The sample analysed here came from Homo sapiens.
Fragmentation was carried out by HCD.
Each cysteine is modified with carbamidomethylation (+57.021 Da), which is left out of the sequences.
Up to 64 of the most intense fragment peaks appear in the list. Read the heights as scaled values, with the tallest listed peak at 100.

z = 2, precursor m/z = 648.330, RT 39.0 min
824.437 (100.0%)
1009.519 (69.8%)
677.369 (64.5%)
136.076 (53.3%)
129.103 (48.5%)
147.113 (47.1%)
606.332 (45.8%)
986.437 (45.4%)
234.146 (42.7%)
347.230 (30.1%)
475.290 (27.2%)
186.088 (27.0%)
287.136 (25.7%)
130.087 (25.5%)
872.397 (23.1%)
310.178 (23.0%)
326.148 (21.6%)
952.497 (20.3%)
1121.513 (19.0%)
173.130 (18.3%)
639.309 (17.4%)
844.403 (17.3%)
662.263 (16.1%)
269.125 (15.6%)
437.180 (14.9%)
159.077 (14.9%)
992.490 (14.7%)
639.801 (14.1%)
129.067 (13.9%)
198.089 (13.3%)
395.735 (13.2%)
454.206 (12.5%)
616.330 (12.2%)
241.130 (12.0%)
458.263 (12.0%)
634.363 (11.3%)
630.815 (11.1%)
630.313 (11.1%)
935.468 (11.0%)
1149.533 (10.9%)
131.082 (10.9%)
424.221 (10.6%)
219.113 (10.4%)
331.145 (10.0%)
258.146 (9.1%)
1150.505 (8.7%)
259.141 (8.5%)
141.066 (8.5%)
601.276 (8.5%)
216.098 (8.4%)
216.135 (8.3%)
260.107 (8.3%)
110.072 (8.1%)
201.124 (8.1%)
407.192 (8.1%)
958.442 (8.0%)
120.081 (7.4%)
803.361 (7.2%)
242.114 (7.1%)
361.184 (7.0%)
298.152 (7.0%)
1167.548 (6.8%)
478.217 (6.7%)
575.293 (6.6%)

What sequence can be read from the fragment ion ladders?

The precursor's neutral mass is 1294.645 Da, given m/z 648.330 and charge 2+.

Series: y; read from: C-terminus; start: water plus a proton (19.018):
y1 147.113: +128.095 = K
y2 234.146: +87.033 = S
y3 347.230: +113.084 = L/I
y4 475.290: +128.060 = Q
y5 606.332: +131.042 = M
y6 677.369: +71.037 = A
y7 824.437: +147.068 = F
y8 952.497: +128.060 = Q
y9 1009.519: +57.022 = G
Subtracting the last y ion from MH+: 286.13 = a gap (residues unknown)

Here is the b series, read from the N-terminus and starting from a proton (1.007):
b? 129.067: +128.060 = a gap, perhaps Q, or A + G
b? 186.088: +57.021 = G
b? 287.136: +101.048 = T
b? 1149.533: +862.397 = a gap (residues unknown)
Last b ion to whole peptide (MH+, less water): 128.11 = K

That gives <gap 128.060>GTGQFAMQLSK; these steps do not settle the rest. L stands for leucine or isoleucine, which have the same mass.

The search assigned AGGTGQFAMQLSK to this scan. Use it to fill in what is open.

- AG: calculated 128.059, observed 128.060
Whole peptide: calculated 1294.634 Da, measured 1294.645.

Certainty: 0.99
Annotated peaks: F immonium at 120.081, b2 at 129.067, y1-18 at 129.103, y1-17 at 130.087, internal GT-28 at 131.082, internal GT-18 at 141.066, y1 at 147.113, internal GT at 159.077, internal LS-28 at 173.130, b3 at 186.088, internal GGT-18 at 198.089, internal LS at 201.124, internal GGT at 216.098, y2-18 at 216.135, internal FA at 219.113, y2 at 234.146, a4 at 259.141, internal MQ at 260.107, b4-18 at 269.125, b4 at 287.136, b5-18 at 326.148, internal AMQ at 331.145, y3 at 347.230, b6-18 at 454.206, y4-17 at 458.263, y4 at 475.290, internal QFAM at 478.217, y11-18(2+) at 575.293, b7-18 at 601.276, y5 at 606.332, y6 at 677.369, b9-18 at 803.361, y7 at 824.437, y8-17 at 935.468, y8 at 952.497, y9-17 at 992.490, y9 at 1009.519, b12 at 1149.533